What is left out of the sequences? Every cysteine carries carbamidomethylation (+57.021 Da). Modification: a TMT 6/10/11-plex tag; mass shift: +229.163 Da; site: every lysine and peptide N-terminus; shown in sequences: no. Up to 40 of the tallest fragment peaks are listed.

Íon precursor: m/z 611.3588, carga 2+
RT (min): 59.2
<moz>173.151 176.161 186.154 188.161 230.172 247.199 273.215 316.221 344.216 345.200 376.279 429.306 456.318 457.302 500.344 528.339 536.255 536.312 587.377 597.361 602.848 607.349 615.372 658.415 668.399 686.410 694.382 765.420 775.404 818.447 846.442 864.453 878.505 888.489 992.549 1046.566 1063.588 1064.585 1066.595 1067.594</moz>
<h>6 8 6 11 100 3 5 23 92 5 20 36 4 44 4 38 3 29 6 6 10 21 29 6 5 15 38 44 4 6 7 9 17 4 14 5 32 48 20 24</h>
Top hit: NIASACK
How sure: confident
Competing matches: nothing close
Mods: only the fixed ones | Monoisotopic mass: 1220.6953 Da | Share of listed intensity explained: 74% | Bonds covered: 6 of 6 | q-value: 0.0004 | Protein match: dTDP-4-dehydrorhamnose reductase (Dhaf_4467, B8FVR8) | Observed mass: 1220.703 Da | Order not shown by the fragments: none
Identified fragments: {"230.17": "intact tag", "316.22": "a1", "344.22": "b1", "376.28": "y1", "429.31": "a2", "457.30": "b2", "500.34": "a3", "528.34": "b3", "536.31": "y2", "587.38": "a4", "597.36": "b4-H2O", "602.85": "prec-NH3++", "607.35": "y3", "615.37": "b4", "658.42": "a5", "668.40": "b5-H2O", "686.41": "b5", "694.38": "y4", "765.42": "y5", "818.45": "a6", "846.44": "b6", "878.51": "y6"}

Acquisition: Sample from Desulfitobacterium hafniense DCB-2. Cleaved with trypsin. Acquired on Orbitrap Fusion Lumos with HCD.